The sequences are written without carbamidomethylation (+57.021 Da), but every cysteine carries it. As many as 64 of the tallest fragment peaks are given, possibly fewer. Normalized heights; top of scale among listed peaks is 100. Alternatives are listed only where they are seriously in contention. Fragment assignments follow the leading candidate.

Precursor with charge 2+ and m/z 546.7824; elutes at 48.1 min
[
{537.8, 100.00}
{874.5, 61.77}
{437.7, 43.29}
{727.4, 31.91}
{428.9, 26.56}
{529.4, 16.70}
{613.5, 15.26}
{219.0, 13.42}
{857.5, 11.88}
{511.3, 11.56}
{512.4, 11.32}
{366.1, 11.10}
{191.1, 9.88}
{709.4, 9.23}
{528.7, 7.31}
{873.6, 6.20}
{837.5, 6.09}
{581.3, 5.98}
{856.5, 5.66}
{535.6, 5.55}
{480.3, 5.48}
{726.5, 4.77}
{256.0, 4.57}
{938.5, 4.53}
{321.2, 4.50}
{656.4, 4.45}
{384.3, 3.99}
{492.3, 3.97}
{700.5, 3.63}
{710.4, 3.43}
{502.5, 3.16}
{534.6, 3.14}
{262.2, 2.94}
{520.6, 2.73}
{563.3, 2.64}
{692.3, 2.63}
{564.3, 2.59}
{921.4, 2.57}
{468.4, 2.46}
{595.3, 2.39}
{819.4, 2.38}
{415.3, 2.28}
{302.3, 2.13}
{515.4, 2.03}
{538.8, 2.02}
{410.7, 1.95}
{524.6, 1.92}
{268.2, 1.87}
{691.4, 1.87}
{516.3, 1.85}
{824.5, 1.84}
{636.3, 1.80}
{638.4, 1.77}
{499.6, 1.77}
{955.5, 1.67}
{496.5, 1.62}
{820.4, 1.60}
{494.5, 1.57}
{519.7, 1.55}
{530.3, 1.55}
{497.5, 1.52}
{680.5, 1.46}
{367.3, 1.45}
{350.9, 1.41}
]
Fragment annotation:
- 384.3: y3 +QTK[+8.0142]
- 512.4: y4 +Q
- 613.5: y5 +T
- 727.4: y6 +N
- 874.5: y7 +F
- 437.7: y7++
- 511.3: y8++ +F
- 219.0: b2 +AF
- 366.1: b3 +F
- 480.3: b4 +N
- 581.3: b5 +T
- 709.4: b6 +Q
- 837.5: b7 +Q
- 938.5: b8 +T
- 595.3: y5-H2O
- 856.5: y7-H2O
- 857.5: y7-NH3
- 428.9: y7-H2O++
- 563.3: b5-H2O
- 692.3: b6-NH3
- 819.4: b7-H2O
- 921.4: b8-NH3
- 191.1: a2
- 537.8: prec-H2O++
Putative peptide: AFFNTQQTK[+8.0142], probability 99%
Mods: a heavy SILAC label on K9 | Precursor mass error: +1.0 ppm | Bonds covered: 8 of 8 | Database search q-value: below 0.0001 | Residues the ladder does not order: none

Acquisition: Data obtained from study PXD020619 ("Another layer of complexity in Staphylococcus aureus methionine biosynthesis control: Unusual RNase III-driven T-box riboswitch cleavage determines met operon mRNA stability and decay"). Sample: Staphylococcus aureus subsp. aureus str. Newman. Protein cleavage by trypsin. The experiment used CID for fragmentation. Fragment masses are of low resolution, good to about 0.5 m/z.